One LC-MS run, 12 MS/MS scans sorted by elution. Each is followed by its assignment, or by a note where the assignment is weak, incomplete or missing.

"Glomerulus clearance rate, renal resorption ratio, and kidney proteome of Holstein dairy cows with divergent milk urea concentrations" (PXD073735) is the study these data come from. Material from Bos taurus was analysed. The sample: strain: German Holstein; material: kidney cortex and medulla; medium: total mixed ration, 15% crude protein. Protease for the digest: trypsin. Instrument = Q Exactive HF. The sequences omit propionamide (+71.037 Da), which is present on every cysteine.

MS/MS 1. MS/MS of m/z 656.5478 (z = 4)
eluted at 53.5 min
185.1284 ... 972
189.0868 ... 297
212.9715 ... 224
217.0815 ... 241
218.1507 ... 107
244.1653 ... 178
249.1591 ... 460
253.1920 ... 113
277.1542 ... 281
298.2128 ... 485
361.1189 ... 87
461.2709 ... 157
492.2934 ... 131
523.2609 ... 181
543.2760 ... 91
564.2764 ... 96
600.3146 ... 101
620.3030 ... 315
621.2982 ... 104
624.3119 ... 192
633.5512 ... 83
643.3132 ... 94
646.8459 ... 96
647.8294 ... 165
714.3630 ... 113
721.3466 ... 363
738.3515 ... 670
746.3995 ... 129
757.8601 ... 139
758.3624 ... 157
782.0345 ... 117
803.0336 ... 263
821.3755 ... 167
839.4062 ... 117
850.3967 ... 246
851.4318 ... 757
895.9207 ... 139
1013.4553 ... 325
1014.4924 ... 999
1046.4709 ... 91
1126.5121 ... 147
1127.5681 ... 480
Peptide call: SEMEM[+15.9949]AHLYSLCDAAHAQTEVAK as its M+1 isotope (50%); SEM[+15.9949]EMAHLYSLCDAAHAQTEVAK as its M+1 isotope (25%)
The fragments leave the site open.
Fragment ions under the best match:
| m/z | ion |
|---|---|
| 189.0868 | a2 |
| 217.0815 | b2 |
| 218.1507 | y2 |
| 643.3132 | y17+++ |
| 714.3630 | y13++ |
| 746.3995 | y7 |
| 757.8601 | y14++ |
| 758.3624 | y14++ isotope |
| 839.4062 | y15++ |

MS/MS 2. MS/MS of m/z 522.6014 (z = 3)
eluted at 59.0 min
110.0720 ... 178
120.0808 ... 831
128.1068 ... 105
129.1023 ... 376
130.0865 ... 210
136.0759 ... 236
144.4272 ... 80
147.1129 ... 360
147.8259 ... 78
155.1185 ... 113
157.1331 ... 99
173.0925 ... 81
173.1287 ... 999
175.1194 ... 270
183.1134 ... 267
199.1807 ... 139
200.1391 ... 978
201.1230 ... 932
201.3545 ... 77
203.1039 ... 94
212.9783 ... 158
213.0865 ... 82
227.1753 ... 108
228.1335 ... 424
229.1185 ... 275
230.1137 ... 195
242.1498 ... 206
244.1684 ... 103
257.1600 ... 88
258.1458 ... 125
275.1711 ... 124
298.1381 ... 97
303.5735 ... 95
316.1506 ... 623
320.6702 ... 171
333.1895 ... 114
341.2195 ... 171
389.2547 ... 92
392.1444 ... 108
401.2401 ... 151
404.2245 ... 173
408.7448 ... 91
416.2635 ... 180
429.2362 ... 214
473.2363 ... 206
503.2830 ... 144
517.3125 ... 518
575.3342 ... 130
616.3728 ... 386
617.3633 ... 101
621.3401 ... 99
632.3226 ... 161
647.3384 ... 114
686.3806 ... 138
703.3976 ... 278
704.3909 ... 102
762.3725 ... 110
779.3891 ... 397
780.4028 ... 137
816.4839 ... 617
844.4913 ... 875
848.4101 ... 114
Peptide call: VTDLQTQFEDLQK as its M+1 isotope (99%)
PTMs: none
Monoisotopic mass: 1563.7781 Da
Matched intensity: 41%
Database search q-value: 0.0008
Organism: Bos taurus
Fragment ions:
| m/z | ion |
|---|---|
| 120.0808 | imm F |
| 129.1023 | y1-H2O |
| 130.0865 | y1-NH3 |
| 147.1129 | y1 |
| 173.1287 | a2 |
| 183.1134 | b2-H2O |
| 201.1230 | b2 |
| 257.1600 | y2-H2O |
| 258.1458 | y2-NH3 |
| 275.1711 | y2 |
| 298.1381 | b3-H2O |
| 316.1506 | b3 |
| 392.1444 | int(FED) |
| 401.2401 | a4 |
| 429.2362 | b4 |
| 503.2830 | y4 |
| 632.3226 | y5 |
| 762.3725 | y6-NH3 |
| 779.3891 | y6 |

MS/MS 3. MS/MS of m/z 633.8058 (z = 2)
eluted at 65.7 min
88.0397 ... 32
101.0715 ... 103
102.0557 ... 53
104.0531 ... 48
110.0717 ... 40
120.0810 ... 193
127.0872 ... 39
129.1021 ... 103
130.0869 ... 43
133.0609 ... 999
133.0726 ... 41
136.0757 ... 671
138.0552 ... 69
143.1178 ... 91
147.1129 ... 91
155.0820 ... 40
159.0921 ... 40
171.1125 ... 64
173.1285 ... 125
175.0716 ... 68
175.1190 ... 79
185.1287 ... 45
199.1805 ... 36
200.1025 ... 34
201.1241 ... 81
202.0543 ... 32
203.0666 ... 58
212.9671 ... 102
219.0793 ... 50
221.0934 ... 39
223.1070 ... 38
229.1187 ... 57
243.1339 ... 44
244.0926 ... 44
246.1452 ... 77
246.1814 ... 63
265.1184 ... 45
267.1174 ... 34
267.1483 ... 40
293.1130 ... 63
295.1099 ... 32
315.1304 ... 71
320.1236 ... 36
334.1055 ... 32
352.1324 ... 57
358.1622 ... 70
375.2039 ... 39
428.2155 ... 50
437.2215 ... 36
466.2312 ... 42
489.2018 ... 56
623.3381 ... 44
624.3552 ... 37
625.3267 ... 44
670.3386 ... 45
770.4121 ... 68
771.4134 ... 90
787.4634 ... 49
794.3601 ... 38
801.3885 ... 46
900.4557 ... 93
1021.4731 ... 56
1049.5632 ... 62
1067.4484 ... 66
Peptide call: IAQDLEMYGIN (99%)
PTMs: none
Monoisotopic mass: 1265.5962 Da
Precursor mass error: +0.7 ppm
Matched intensity: 56%
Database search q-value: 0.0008
Organism: Bos taurus
Fragment ions:
| m/z | ion |
|---|---|
| 88.0397 | imm D |
| 101.0715 | imm Q |
| 102.0557 | imm E |
| 104.0531 | imm M |
| 133.0609 | y1 |
| 136.0757 | imm Y |
| 143.1178 | int(GI-CO) |
| 171.1125 | int(GI) |
| 185.1287 | b2 |
| 200.1025 | int(AQ) |
| 221.0934 | int(YG) |
| 229.1187 | y2-NH3 |
| 243.1339 | int(LE) |
| 244.0926 | int(QD) |
| 246.1452 | y2 |
| 267.1174 | int(MY-CO) |
| 295.1099 | int(MY) |
| 315.1304 | int(AQD) |
| 352.1324 | int(MYG) |
| 358.1622 | int(DLE) |
| 428.2155 | b4 |
| 466.2312 | y4 |
| 489.2018 | int(DLEM) |
| 670.3386 | b6 |
| 801.3885 | b7 |
| 1021.4731 | b9 |

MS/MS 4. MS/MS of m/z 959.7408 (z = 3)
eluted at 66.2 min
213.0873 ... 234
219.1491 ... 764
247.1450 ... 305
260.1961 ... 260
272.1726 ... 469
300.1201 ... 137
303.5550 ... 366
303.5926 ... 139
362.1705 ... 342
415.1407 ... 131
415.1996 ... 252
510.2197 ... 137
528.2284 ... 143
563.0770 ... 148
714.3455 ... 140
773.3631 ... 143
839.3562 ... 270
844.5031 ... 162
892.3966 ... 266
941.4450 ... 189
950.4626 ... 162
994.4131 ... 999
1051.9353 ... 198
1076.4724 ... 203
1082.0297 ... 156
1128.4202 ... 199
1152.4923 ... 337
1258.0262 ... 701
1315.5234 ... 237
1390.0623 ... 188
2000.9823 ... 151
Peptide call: VFDPDSLDPDRCESCYGAEMEDIK as its M+1 isotope (90%)
PTMs: only the fixed ones
Monoisotopic mass: 2875.1987 Da
Matched intensity: 54%
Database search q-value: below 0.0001
Organism: Bos taurus
Fragment ions:
| m/z | ion |
|---|---|
| 213.0873 | int(DP) |
| 219.1491 | a2 |
| 247.1450 | b2 |
| 260.1961 | y2 |
| 300.1201 | int(PDS) |
| 362.1705 | b3 |
| 528.2284 | int(PDSLD) |
| 892.3966 | y8 |
| 994.4131 | y16++ |
| 1051.9353 | y17++ |
| 1258.0262 | y21++ |
| 1315.5234 | y22++ |

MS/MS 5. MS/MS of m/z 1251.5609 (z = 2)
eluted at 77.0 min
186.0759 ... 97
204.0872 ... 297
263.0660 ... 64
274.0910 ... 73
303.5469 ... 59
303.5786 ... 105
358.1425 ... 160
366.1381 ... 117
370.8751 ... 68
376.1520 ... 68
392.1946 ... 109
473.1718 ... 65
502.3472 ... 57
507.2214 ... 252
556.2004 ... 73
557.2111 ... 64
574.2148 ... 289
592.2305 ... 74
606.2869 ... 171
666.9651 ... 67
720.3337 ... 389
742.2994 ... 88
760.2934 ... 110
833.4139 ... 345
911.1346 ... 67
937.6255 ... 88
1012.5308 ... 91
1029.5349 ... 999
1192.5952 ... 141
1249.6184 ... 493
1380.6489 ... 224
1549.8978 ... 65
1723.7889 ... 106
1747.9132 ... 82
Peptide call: EVM[+15.9949]DTWTNQMGYPVLNVDNMK as its M+1 isotope (98%)
PTMs: oxidation on M3
Monoisotopic mass: 2500.1073 Da
Matched intensity: 72%
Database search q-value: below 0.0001
Organism: Bos taurus
Fragment ions:
| m/z | ion |
|---|---|
| 263.0660 | int(M[+15.9949]D) |
| 358.1425 | b3-H2O |
| 376.1520 | b3 |
| 392.1946 | y3 |
| 473.1718 | b4-H2O |
| 507.2214 | y4 |
| 574.2148 | b5-H2O |
| 592.2305 | b5 |
| 606.2869 | y5 |
| 720.3337 | y6 |
| 760.2934 | b6-H2O |
| 833.4139 | y7 |
| 1029.5349 | y9 |
| 1192.5952 | y10 |
| 1249.6184 | y11 |
| 1380.6489 | y12 |
| 1723.7889 | y15 |

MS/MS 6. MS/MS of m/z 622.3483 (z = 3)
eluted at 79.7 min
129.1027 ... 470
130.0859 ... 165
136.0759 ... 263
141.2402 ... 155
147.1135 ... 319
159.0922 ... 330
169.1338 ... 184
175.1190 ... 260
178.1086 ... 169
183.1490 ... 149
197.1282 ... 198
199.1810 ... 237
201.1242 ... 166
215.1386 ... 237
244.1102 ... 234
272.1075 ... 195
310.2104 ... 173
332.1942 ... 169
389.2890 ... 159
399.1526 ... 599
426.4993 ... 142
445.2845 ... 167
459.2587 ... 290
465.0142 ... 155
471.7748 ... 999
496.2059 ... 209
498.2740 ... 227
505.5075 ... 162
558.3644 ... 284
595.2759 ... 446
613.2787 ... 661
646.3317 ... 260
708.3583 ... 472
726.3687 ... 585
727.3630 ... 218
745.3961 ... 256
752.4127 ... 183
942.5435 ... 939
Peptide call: LTLPN[+0.9840]GEPVPCLLLANK as its M+1 isotope (90%)
PTMs: deamidation on N5
Monoisotopic mass: 1863.0176 Da
Matched intensity: 62%
Organism: Bos taurus
Fragment ions:
| m/z | ion |
|---|---|
| 129.1027 | y1-H2O |
| 130.0859 | y1-NH3 |
| 147.1135 | y1 |
| 197.1282 | b2-H2O |
| 215.1386 | b2 |
| 244.1102 | int(PC-CO) |
| 272.1075 | int(PC) |
| 310.2104 | b3-H2O |
| 332.1942 | y3 |
| 399.1526 | int(PN[+0.9840]GE) |
| 445.2845 | y4 |
| 471.7748 | y8++ |
| 496.2059 | int(PN[+0.9840]GEP) |
| 498.2740 | int(PCLL) |
| 558.3644 | y5 |
| 595.2759 | int(PN[+0.9840]GEPV) |
| 708.3583 | b7-H2O |
| 726.3687 | b7 |
| 942.5435 | y8 |

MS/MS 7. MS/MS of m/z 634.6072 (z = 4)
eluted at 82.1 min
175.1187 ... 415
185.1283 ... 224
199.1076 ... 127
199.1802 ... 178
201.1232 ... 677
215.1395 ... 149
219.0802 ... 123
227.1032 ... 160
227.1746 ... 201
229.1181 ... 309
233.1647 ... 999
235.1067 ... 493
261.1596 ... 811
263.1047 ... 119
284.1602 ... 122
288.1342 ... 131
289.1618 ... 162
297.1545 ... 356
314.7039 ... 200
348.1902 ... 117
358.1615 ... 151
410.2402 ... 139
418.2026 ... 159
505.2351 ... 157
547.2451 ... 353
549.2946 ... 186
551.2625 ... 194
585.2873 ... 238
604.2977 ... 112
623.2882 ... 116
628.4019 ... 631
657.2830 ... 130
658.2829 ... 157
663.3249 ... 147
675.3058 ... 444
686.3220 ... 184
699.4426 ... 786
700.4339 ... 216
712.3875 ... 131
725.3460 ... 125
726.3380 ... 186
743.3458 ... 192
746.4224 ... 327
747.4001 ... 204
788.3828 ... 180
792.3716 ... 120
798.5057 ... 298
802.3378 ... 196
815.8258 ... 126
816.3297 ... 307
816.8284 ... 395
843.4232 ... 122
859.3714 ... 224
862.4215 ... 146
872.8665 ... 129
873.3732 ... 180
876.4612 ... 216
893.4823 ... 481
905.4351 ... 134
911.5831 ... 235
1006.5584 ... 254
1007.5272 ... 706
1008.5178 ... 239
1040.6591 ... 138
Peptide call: DLENLTGPVSLSTPAQLVAPSVVVK as its M+1 isotope (90%)
PTMs: none
Monoisotopic mass: 2533.4003 Da
Matched intensity: 29%
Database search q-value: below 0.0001
Organism: Bos taurus
Fragment ions:
| m/z | ion |
|---|---|
| 201.1232 | a2 |
| 229.1181 | b2 |
| 284.1602 | int(PVS) |
| 297.1545 | int(PAQ) |
| 314.7039 | y6++ |
| 358.1615 | b3 |
| 410.2402 | int(PAQL) |
| 585.2873 | b5 |
| 628.4019 | y6 |
| 686.3220 | b6 |
| 699.4426 | y7 |
| 725.3460 | b7-H2O |
| 726.3380 | b7-NH3 |
| 743.3458 | b7 |
| 798.5057 | y8 |
| 911.5831 | y9 |

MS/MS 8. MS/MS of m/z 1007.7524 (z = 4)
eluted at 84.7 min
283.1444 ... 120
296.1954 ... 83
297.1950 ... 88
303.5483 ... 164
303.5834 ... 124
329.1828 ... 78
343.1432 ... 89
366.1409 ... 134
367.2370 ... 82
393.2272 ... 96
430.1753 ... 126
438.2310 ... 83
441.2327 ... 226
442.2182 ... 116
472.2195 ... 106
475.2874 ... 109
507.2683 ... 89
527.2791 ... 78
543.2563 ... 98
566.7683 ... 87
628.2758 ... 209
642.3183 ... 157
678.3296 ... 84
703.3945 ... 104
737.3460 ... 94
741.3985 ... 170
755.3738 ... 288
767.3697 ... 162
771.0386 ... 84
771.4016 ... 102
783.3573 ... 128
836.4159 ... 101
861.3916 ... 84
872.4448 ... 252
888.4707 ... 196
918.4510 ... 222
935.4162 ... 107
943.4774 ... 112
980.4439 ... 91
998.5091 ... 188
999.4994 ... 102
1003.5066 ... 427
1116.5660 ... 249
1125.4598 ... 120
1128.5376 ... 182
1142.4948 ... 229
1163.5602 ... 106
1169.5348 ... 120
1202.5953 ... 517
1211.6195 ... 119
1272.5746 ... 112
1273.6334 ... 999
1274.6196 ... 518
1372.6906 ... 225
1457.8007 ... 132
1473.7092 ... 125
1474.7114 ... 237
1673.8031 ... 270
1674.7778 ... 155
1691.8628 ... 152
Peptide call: LSADTTVTHLTAFDPDSAGQQVWQDLLLDGQLDSLAGK as its M+1 isotope (55%)
Fragment ions:
| m/z | ion |
|---|---|
| 475.2874 | y5 |
| 703.3945 | y7 |
| 771.4016 | b8-H2O |
| 888.4707 | y9 |
| 1003.5066 | y10 |
| 1116.5660 | y11 |
| 1128.5376 | b22++ |
| 1211.6195 | b12 |
| 1457.8007 | y14 |
| 1473.7092 | b14 |
| 1474.7114 | b14 isotope |

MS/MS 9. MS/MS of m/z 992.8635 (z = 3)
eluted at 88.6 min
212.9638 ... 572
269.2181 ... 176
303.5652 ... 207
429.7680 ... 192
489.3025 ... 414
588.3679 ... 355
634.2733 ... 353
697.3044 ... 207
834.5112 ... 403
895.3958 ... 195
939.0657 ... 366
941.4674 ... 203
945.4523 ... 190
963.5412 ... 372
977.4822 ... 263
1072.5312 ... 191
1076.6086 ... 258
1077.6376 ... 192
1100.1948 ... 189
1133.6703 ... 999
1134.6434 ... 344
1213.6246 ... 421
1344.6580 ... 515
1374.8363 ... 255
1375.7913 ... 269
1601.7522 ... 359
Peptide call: EVLVSHLASYNMWALQGIEFVVTQLK as its M+1 isotope (85%)
PTMs: none
Monoisotopic mass: 2974.5627 Da
Matched intensity: 48%
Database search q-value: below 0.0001
Organism: Bos taurus
Fragment ions:
| m/z | ion |
|---|---|
| 489.3025 | y4 |
| 588.3679 | y5 |
| 834.5112 | y7 |
| 941.4674 | b17-H2O++ |
| 963.5412 | y8 |
| 1133.6703 | y10 |
| 1213.6246 | b11 |
| 1344.6580 | b12 |
| 1601.7522 | b14 |

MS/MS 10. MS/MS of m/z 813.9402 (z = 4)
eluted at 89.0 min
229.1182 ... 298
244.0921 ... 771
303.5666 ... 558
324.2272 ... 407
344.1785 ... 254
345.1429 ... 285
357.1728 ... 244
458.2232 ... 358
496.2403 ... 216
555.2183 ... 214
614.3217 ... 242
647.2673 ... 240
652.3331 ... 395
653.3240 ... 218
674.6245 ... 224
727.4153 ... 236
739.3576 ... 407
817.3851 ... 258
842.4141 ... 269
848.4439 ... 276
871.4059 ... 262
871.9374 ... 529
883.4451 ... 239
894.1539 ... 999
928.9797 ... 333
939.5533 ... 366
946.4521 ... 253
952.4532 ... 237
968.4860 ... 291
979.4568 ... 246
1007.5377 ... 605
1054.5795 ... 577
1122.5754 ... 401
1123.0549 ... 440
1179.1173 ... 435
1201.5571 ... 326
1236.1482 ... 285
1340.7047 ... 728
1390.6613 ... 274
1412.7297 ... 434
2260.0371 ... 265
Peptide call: LTDQLPLIIVCDRFDFVHDLVLYLYR as its M+2 isotope (90%)
PTMs: only the fixed ones
Monoisotopic mass: 3249.7260 Da
Matched intensity: 34%
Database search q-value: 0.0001
Organism: Bos taurus
Fragment ions:
| m/z | ion |
|---|---|
| 324.2272 | int(LPL) |
| 357.1728 | int(DQL) |
| 458.2232 | b4 |
| 614.3217 | y4 |
| 727.4153 | y5 |
| 894.1539 | y21+++ |
| 939.5533 | y7 |
| 1054.5795 | y8 |
| 1122.5754 | y17++ |
| 1179.1173 | y18++ |
| 1340.7047 | y21++ |

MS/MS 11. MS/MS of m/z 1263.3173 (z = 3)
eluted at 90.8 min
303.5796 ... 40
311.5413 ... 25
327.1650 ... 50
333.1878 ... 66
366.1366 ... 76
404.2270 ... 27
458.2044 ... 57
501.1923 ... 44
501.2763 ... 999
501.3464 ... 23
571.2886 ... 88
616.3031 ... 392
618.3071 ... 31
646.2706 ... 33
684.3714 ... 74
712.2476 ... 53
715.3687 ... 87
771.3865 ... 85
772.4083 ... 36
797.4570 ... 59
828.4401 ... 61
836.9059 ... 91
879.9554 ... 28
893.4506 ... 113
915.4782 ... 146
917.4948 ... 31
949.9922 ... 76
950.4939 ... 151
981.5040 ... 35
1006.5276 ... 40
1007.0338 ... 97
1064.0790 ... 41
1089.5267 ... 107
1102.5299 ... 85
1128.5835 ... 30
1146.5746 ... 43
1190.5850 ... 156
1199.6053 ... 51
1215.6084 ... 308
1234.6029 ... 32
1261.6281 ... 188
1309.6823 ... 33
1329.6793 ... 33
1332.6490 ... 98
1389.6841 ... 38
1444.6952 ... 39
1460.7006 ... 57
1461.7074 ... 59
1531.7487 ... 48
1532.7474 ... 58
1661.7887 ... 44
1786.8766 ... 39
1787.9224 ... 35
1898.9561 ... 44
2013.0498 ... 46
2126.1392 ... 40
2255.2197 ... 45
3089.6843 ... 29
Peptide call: SFFQAAAEHLLPTGAMLLLLEAQAATCSLVDPATGR as its M+3 isotope (85%); SFFQAAAEHLLPTGAMLLLLEAQ[+0.9840]AATCSLVDPATGR as its M+2 isotope (15%)
Either deamidation, or the instrument picked a heavier isotope.
PTMs: only the fixed ones
Monoisotopic mass: 3783.9328 Da
Matched intensity: 75%
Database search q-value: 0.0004
Organism: Bos taurus
Fragment ions under the best match:
| m/z | ion |
|---|---|
| 327.1650 | int(PTGA) |
| 333.1878 | y3 |
| 404.2270 | y4 |
| 458.2044 | int(PTGAM) |
| 501.2763 | y5 |
| 571.2886 | int(PTGAML) |
| 616.3031 | y6 |
| 715.3687 | y7 |
| 771.3865 | b15++ |
| 836.9059 | b16++ |
| 893.4506 | b17++ |
| 915.4782 | y9 |
| 949.9922 | b18++ |
| 950.4939 | b18++ isotope |
| 1006.5276 | b19++ |
| 1007.0338 | b19++ isotope |
| 1089.5267 | y10 |
| 1102.5299 | b10 |
| 1190.5850 | y11 |
| 1215.6084 | b11 |
| 1261.6281 | y12 |
| 1332.6490 | y13 |
| 1460.7006 | y14 |
| 1461.7074 | y14 isotope |
| 1531.7487 | y15 |
| 1532.7474 | y15 isotope |
| 1898.9561 | b18 |

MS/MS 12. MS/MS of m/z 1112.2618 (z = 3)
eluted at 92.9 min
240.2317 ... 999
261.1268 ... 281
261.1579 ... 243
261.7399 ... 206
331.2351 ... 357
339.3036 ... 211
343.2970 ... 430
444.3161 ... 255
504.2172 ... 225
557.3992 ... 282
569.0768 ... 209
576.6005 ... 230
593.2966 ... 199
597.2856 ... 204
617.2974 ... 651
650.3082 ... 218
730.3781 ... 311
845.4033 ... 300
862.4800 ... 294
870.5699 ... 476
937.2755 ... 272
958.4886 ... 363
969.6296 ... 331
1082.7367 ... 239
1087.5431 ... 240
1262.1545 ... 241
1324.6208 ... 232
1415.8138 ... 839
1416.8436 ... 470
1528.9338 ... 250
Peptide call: M[+15.9949]LENIIDLFNQTIGDAISDMLVIEAILALK as its M+2 isotope (75%); M[+15.9949]LENIIDLFN[+0.9840]QTIGDAISDMLVIEAILALK as its M+1 isotope (10%)
Either deamidation, or the instrument picked a heavier isotope.
Organism: Bos taurus
Fragment ions under the best match:
| m/z | ion |
|---|---|
| 261.1268 | b2 |
| 261.1579 | int(LF) |
| 331.2351 | y3 |
| 444.3161 | y4 |
| 504.2172 | b4 |
| 557.3992 | y5 |
| 617.2974 | b5 |
| 730.3781 | b6 |
| 845.4033 | b7 |
| 870.5699 | y8 |
| 958.4886 | b8 |
| 969.6296 | y9 |
| 1087.5431 | b9-H2O |
| 1415.8138 | y13 |